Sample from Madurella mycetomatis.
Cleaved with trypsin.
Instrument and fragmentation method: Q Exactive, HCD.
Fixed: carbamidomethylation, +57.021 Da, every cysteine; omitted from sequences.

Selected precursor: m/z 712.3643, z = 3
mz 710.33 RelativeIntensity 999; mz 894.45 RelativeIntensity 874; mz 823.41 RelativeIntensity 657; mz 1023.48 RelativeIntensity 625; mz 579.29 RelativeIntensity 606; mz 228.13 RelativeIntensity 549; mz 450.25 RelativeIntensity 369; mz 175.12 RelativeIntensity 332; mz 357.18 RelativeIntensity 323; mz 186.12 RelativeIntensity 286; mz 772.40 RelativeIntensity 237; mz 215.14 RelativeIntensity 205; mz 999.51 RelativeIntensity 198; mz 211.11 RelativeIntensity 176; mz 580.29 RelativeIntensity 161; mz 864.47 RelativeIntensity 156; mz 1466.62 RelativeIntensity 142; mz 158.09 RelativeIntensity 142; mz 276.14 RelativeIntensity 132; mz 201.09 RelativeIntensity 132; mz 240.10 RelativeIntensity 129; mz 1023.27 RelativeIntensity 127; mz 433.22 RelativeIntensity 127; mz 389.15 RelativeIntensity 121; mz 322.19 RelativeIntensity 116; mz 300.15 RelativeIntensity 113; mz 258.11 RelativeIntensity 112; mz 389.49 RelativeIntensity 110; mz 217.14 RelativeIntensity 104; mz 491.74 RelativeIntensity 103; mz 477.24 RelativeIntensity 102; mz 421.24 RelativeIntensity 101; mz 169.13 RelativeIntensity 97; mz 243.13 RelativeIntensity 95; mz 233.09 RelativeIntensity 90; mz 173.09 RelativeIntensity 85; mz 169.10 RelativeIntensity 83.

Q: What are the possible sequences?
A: VQEIGKGTDALEALMEQFR
Estimated probability: 99%

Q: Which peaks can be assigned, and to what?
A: [(158.09, "y1-NH3"), (173.09, "internal EA-CO"), (175.12, "y1"), (186.12, "internal GK"), (201.09, "internal EA"), (211.11, "b2-NH3"), (215.14, "internal EI-CO"), (228.13, "b2"), (240.10, "internal QE-H2O"), (243.13, "internal EI"), (258.11, "internal QE"), (276.14, "internal QF"), (300.15, "internal EIG"), (322.19, "y2"), (357.18, "b3"), (389.15, "internal MEQ"), (433.22, "y3-NH3"), (450.25, "y3"), (491.74, "b10-NH3++"), (579.29, "y4"), (710.33, "y5"), (823.41, "y6"), (894.45, "y7"), (999.51, "b10"), (1023.48, "y8")]

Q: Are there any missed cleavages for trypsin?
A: 1, after K6.